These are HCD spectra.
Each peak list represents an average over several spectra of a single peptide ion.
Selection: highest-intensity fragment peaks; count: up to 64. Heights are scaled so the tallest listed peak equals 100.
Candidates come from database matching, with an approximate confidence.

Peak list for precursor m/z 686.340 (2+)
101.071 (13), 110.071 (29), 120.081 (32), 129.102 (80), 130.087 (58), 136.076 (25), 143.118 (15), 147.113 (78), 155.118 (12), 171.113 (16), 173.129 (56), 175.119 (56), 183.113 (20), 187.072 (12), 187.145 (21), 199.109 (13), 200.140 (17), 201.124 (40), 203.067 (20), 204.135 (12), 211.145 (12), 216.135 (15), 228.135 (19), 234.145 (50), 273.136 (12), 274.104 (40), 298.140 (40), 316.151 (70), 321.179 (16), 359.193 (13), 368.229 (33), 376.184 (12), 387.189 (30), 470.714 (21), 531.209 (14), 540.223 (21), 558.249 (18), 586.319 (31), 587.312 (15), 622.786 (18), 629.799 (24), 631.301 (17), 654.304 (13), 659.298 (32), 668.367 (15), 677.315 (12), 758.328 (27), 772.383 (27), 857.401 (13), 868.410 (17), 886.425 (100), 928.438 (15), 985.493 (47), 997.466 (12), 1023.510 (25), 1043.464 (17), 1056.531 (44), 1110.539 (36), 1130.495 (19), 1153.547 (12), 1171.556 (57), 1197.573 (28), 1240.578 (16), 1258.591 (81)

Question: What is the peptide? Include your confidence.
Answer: LSDAVNLTGGTSSK, carrying a sodium ion in place of a proton (+21.982 Da) at an undetermined site [confident, 99%]

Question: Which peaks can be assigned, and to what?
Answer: 558.249 y(6)+ | 659.298 y(7)+ | 772.383 y(8)+ | 886.425 y(9)+ | 985.493 y(10)+ | 1056.531 y(11)+ | 1171.556 y(12)+ | 1258.591 y(13)+ | 629.799 y(13)++ | 201.124 b(2)+ | 316.151 b(3)+ | 387.189 b(4)+ | 868.410 y(9)-H2O+ | 1153.547 y(12)-H2O+ | 1240.578 y(13)-H2O+ | 183.113 b(2)-H2O+ | 298.140 b(3)-H2O+ | 173.129 a(2)+ | 359.193 a(4)+ | 143.118 AV-CO internal | 171.113 AV internal | 187.072 DA internal | 200.140 NL-CO internal | 203.067 SD internal | 228.135 NL internal | 274.104 SDA internal

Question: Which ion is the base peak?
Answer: Peak at m/z 886.425, assigned y(9)+: the last 9 residues (NLTGGTSSK), charge 1+.

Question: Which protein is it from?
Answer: Colicin I receptor (cirA, P17315), residues 343 to 356.